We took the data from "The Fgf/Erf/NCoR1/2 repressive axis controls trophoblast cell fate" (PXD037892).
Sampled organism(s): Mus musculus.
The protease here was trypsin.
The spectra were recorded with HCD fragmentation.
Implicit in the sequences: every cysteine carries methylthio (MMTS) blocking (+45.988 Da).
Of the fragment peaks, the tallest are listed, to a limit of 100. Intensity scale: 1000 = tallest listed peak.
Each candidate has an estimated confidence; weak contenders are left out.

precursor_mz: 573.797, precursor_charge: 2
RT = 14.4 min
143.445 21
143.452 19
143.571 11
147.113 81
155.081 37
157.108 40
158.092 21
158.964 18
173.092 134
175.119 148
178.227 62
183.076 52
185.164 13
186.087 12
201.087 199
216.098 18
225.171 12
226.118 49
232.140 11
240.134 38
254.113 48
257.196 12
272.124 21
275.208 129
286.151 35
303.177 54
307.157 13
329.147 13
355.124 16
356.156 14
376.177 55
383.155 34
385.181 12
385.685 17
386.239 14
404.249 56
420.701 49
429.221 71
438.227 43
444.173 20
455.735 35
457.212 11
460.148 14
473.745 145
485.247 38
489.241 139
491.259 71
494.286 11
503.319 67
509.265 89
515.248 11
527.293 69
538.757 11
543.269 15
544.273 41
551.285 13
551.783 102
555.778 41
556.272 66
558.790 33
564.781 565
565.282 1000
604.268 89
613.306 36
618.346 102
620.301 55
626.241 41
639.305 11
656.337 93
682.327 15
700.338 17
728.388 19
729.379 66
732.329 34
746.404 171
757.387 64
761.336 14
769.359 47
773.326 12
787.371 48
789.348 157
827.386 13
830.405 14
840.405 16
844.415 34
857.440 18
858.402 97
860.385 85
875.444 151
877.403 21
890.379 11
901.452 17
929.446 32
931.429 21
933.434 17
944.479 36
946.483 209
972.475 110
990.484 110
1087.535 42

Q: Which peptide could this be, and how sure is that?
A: RLQEETSQR
Reliability: 0.99

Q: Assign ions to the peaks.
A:
ion	m/z
y1-H2O	157.108
y1-NH3	158.092
y1	175.119
int(SQ)	216.098
y2-NH3	286.151
y2	303.177
y4	491.259
b4	527.293
precursor-NH3^2	565.282
y5	620.301
b5-NH3	639.305
b5	656.337
b6	757.387
b7-NH3	827.386
b7	844.415
y7	877.403
a8	944.479
b8	972.475
y8	990.484

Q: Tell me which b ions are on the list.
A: b4, b5, b6, b7 and b8.

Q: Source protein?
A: Pleckstrin homology-like domain family B member 2 (Phldb2, Q8K1N2), residues 1076 to 1084.

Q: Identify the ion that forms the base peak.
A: mz=565.282; ion=precursor-NH3^2; description=the whole peptide after loss of ammonia